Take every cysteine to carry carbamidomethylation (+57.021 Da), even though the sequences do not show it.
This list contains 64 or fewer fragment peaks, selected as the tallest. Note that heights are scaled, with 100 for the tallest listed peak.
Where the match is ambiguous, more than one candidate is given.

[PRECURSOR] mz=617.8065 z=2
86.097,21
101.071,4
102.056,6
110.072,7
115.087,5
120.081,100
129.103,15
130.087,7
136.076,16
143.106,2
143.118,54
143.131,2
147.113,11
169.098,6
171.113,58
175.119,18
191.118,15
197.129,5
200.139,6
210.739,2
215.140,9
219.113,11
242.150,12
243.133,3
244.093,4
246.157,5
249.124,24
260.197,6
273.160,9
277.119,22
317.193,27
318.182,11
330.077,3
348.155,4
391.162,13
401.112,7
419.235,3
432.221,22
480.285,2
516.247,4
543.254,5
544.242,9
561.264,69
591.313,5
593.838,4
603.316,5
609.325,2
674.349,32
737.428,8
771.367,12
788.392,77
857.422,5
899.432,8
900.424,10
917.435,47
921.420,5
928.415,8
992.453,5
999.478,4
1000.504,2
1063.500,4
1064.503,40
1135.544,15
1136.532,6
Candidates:
- VAFENIEDAAR: 99%
Monoisotopic mass: 1233.5990 Da
Error: -0.4 ppm
Share of listed intensity explained: 78%
Residues whose order the peaks leave open: none
Peak identities:
86.097,21 = imm. L/I
101.071,4 = ?
102.056,6 = imm. E
110.072,7 = ?
115.087,5 = ?
120.081,100 = imm. F
129.103,15 = ?
130.087,7 = ?
136.076,16 = ?
143.106,2 = ?
143.118,54 = a2
143.131,2 = ?
147.113,11 = ?
169.098,6 = ?
171.113,58 = b2
175.119,18 = y1
191.118,15 = int AF-CO
197.129,5 = ?
200.139,6 = ?
210.739,2 = ?
215.140,9 = int IE-CO
219.113,11 = int AF
242.150,12 = ?
243.133,3 = int IE
244.093,4 = int EN
246.157,5 = y2
249.124,24 = int FE-CO
260.197,6 = ?
273.160,9 = ?
277.119,22 = int FE
317.193,27 = y3
318.182,11 = b3
330.077,3 = ?
348.155,4 = int AFE
391.162,13 = int FEN
401.112,7 = ?
419.235,3 = ?
432.221,22 = y4
480.285,2 = ?
516.247,4 = ?
543.254,5 = b5-H2O
544.242,9 = b5-NH3
561.264,69 = b5
591.313,5 = ?
593.838,4 = ?
603.316,5 = ?
609.325,2 = ?
674.349,32 = b6
737.428,8 = ?
771.367,12 = y7-NH3
788.392,77 = y7
857.422,5 = ?
899.432,8 = y8-H2O
900.424,10 = ?
917.435,47 = y8
921.420,5 = ?
928.415,8 = ?
992.453,5 = ?
999.478,4 = ?
1000.504,2 = ?
1063.500,4 = ?
1064.503,40 = y9
1135.544,15 = y10
1136.532,6 = ?

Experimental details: Protease for the digest: trypsin. Spectra were acquired by HCD fragmentation; the instrument was Q Exactive.